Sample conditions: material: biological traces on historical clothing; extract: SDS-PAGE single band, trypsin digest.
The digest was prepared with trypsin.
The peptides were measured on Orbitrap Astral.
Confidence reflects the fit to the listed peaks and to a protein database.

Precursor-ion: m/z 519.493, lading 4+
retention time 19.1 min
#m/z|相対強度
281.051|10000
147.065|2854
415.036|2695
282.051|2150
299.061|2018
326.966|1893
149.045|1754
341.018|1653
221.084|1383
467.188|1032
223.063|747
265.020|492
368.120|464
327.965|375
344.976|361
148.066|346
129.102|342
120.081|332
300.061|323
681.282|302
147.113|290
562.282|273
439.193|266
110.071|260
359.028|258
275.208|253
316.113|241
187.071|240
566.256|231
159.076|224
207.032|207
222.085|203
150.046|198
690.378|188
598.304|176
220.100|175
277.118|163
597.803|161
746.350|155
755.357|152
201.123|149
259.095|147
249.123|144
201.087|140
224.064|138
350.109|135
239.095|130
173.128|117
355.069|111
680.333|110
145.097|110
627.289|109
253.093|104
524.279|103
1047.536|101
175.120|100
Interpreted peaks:
  147.113 y1
  275.208 y2
  562.282 y5
  690.378 y6
  1047.536 y9
  597.803 y10²⁺
  755.357 y13²⁺
  253.093 b2
  368.120 b3
  467.188 b4
  566.256 b5
  681.282 b6
  129.102 y1-H2O
  746.350 y13-H2O²⁺
  350.109 b3-H2O
  439.193 a4
  110.071 immonium H
  120.081 immonium F
  598.304 y10²⁺+i
Interpretation: HDDVVDAEFEEVKGDDKK
Conf.: 0.90
Theoretical neutral mass: 2073.9491 Da; Share of listed intensity explained: 14%; Backbone bonds with an ion: 11 of 17; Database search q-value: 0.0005; Precursor neutral mass: 2073.943 Da; Order not shown by the fragments: H1-D2, A7-E8, E10-V12, G14-D16